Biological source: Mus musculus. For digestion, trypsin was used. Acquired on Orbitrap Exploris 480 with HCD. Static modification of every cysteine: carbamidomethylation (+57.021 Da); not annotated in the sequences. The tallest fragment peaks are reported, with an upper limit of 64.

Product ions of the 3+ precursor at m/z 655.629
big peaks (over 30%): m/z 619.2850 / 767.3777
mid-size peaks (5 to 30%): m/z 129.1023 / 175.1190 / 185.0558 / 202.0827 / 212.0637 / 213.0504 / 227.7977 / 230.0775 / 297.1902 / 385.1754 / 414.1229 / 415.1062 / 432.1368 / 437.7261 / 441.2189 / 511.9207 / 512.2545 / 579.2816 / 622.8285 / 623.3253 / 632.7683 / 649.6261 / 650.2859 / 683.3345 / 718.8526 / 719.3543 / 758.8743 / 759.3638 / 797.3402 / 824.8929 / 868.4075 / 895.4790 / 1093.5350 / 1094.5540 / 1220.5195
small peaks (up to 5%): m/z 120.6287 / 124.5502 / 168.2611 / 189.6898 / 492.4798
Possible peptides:
1. DNSDPAKPGNERQDHER (0.99)
Theoretical neutral mass: 1963.8732 Da
Explained intensity: 62%
Species: Mus musculus
Neutral mass: 1963.865 Da
Peak identities: 175.1190 [y(1)], 441.2189 [y(3)], 619.2850 [y(10)²⁺], 683.3345 [y(11)²⁺], 718.8526 [y(12)²⁺], 767.3777 [y(13)²⁺], 824.8929 [y(14)²⁺], 868.4075 [y(15)²⁺], 230.0775 [b(2)], 432.1368 [b(4)], 758.8743 [y(13)-NH3²⁺], 212.0637 [b(2)-H2O], 213.0504 [b(2)-NH3], 414.1229 [b(4)-H2O], 415.1062 [b(4)-NH3], 202.0827 [a(2)], 649.6261 [p-H2O³⁺], 297.1902 [int PAK], 719.3543 [y(12)²⁺ M+1]